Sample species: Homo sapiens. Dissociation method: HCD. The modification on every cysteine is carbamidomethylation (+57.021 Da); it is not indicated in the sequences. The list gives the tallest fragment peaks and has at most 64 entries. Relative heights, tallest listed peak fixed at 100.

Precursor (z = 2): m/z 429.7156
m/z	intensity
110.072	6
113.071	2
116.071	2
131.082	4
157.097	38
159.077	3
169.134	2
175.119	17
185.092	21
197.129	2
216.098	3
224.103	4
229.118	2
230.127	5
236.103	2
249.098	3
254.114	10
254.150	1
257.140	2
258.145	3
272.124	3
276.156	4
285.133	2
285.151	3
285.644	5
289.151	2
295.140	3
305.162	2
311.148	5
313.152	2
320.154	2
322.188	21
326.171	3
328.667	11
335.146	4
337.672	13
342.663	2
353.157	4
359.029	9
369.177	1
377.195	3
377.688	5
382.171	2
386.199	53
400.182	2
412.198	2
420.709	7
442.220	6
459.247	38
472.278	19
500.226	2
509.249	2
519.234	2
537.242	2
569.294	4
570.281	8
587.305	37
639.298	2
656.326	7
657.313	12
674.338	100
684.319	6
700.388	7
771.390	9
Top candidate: SPSQHFR
Confidence: very strong
Modified residues: none; Calculated mass: 857.4144 Da; Cleavages seen: 6 of 6; Species: Homo sapiens; Measured neutral mass: 857.417 Da; Residues whose order the peaks leave open: none
Fragment matches:
110.072	6	imm H
113.071	2	none
116.071	2	none
131.082	4	none
157.097	38	a2
159.077	3	none
169.134	2	none
175.119	17	y1
185.092	21	b2
197.129	2	none
216.098	3	internal-SQ
224.103	4	none
229.118	2	none
230.127	5	none
236.103	2	none
249.098	3	none
254.114	10	b3-H2O
254.150	1	none
257.140	2	internal-HF-CO
258.145	3	none
272.124	3	b3
276.156	4	none
285.133	2	internal-HF
285.151	3	none
285.644	5	y4-NH3(2+)
289.151	2	none
295.140	3	internal-PSQ-H2O
305.162	2	y2-NH3
311.148	5	none
313.152	2	internal-PSQ
320.154	2	none
322.188	21	y2
326.171	3	none
328.667	11	y5-H2O(2+)
335.146	4	internal-SQH-H2O
337.672	13	y5(2+)
342.663	2	none
353.157	4	internal-SQH
359.029	9	none
369.177	1	none
377.195	3	y6-H2O(2+)
377.688	5	y6-NH3(2+)
382.171	2	b4-H2O
386.199	53	y6(2+)
400.182	2	b4
412.198	2	none
420.709	7	precursor-H2O(2+)
442.220	6	y3-NH3
459.247	38	y3
472.278	19	none
500.226	2	internal-SQHF
509.249	2	a5
519.234	2	b5-H2O
537.242	2	b5
569.294	4	y4-H2O
570.281	8	y4-NH3
587.305	37	y4
639.298	2	none
656.326	7	y5-H2O
657.313	12	y5-NH3
674.338	100	y5
684.319	6	none
700.388	7	none
771.390	9	y6